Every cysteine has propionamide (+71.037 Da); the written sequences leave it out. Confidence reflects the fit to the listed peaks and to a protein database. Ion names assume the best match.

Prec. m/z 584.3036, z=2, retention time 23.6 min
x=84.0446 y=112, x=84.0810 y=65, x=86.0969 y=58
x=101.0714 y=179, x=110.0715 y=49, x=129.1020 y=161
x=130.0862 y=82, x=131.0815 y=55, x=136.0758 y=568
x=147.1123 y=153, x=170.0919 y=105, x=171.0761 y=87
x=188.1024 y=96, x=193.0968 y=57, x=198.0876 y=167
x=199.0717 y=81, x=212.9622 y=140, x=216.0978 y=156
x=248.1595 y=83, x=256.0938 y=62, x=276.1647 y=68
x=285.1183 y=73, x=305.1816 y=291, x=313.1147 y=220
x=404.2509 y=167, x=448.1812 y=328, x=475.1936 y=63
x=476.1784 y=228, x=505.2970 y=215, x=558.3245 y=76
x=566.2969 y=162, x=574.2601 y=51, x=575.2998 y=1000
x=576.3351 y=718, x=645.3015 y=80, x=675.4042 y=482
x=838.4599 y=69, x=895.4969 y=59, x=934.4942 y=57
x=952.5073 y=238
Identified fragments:
y1 +K	147.1123
y2 +T	248.1595
y3 +G	305.1816
y4 +V	404.2509
y5 +T	505.2970
y6 +A	576.3351
y7 +V	675.4042
y8 +Y	838.4599
y9 +G	895.4969
y10 +G	952.5073
b2 +QS	216.0978
y1-H2O	129.1020
y1-NH3	130.0862
y6-H2O	558.3245
y10-H2O	934.4942
b2-H2O	198.0876
b2-NH3	199.0717
b3-NH3	256.0938
b4-NH3	313.1147
b5-H2O	475.1936
b5-NH3	476.1784
b6-H2O	574.2601
b7-H2O	645.3015
a1	101.0714
a2	188.1024
p-H2O^2	575.2998
immonium Q-NH3	84.0446
immonium K-NH3	84.0810
immonium Y	136.0758
Possible identities:
1) QSGGYVATVGTK (0.99)
Modifications: none | Chemical formula: C50H82N14O18 | Intensity explained: 83% | Cleavages seen: 10 of 11 | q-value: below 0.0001 | Source protein: Regucalcin (RGN, Q9TTJ5) | Position in protein: 65-76 | Protein's organism: Bos taurus | Observed mass: 1166.593 Da | Order not fixed by the main ion series: Q1-S2

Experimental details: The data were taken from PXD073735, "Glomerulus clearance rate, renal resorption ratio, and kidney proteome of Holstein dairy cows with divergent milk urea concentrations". The origin of the sample is Bos taurus. The sample: strain: German Holstein; material: kidney cortex and medulla; medium: total mixed ration, 15% crude protein. The protease used was trypsin. Mass spectrometer used: Q Exactive HF.